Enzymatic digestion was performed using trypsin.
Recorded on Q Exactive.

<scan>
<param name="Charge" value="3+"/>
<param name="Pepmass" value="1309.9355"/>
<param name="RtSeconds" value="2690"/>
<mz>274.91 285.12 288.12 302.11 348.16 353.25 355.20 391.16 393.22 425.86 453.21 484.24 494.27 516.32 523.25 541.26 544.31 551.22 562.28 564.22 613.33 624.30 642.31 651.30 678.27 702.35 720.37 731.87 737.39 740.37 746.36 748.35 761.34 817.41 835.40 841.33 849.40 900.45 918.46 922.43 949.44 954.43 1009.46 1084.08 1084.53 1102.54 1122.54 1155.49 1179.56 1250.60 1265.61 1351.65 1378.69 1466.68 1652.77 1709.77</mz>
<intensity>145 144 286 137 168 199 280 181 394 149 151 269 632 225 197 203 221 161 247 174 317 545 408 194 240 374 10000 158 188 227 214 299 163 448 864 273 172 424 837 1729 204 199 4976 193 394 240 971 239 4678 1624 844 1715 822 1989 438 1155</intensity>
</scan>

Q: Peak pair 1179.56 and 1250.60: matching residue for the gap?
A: The spacing of 71.04 matches alanine (A), whose residue mass is 71.04.

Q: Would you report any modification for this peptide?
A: The answer is no.

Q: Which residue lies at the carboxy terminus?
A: R = arginine.

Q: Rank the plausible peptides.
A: YLGPLSGETPSYLTGEFAGDYGWDTAGLSSDPETFAR (99%)

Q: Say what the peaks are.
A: 288.12 int(GET), 302.11 int(WD), 348.16 int(PSY), 355.20 int(GPLS), 391.16 int(FAGD), 393.22 y3, 484.24 int(PLSGE), 494.27 y4, 516.32 a5, 544.31 b5, 562.28 int(PSYLT), 613.33 b6-H2O, 702.35 y6-H2O, 720.37 y6, 817.41 b8, 835.40 y7, 900.45 b9-H2O, 918.46 b9, 922.43 y8, 1009.46 y9, 1084.53 b11-H2O, 1102.54 b11, 1122.54 y10, 1179.56 y11, 1250.60 y12, 1265.61 b12, 1351.65 y13, 1378.69 b13, 1466.68 y14, 1709.77 y16

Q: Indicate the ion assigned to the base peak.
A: m/z 720.37 is assigned as y6, that is, the last 6 residues (PETFAR), charge 1+.

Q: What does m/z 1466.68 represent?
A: For m/z 1466.68, the assignment is y14: the last 14 residues (DTAGLSSDPETFAR), charge 1+.

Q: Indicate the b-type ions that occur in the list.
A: b5, b8, b9, b11, b12 and b13.